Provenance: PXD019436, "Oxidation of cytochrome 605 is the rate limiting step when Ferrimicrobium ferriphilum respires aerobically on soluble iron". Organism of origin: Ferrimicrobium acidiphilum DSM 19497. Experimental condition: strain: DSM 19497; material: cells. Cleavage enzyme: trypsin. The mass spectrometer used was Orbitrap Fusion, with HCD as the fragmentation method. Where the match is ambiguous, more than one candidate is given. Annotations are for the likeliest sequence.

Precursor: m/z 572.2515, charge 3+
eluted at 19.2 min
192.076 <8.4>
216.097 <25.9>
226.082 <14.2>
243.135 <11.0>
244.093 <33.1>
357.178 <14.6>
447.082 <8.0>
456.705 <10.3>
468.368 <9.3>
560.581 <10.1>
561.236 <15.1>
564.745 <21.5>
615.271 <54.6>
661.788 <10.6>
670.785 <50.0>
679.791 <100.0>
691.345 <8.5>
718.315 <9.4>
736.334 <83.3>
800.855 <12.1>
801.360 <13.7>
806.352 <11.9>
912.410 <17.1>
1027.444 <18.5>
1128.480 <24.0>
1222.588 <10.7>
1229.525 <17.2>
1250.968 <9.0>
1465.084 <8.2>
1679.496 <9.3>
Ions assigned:
912.410 → y7
456.705 → y7(2+)
1027.444 → y8 +D
1128.480 → y9 +T
564.745 → y9(2+)
1229.525 → y10 +T
615.271 → y10(2+)
679.791 → y11(2+) +E
736.334 → y12(2+) +I
800.855 → y13(2+) +E
244.093 → b2 +NE
357.178 → b3 +I
670.785 → y11-H2O(2+)
226.082 → b2-H2O
216.097 → a2
243.135 → internal EI
801.360 → y13(2+) isotope
Leading candidate: NEIETTDSDYDREK (0.99)
Molecular formula: C69H107N19O32
Calculated mass: 1713.7330 Da
From protein: Chaperonin GroEL (groL2, A0A0D8FWT3)
Location: 349-362
Residues whose order the peaks leave open: S8-K14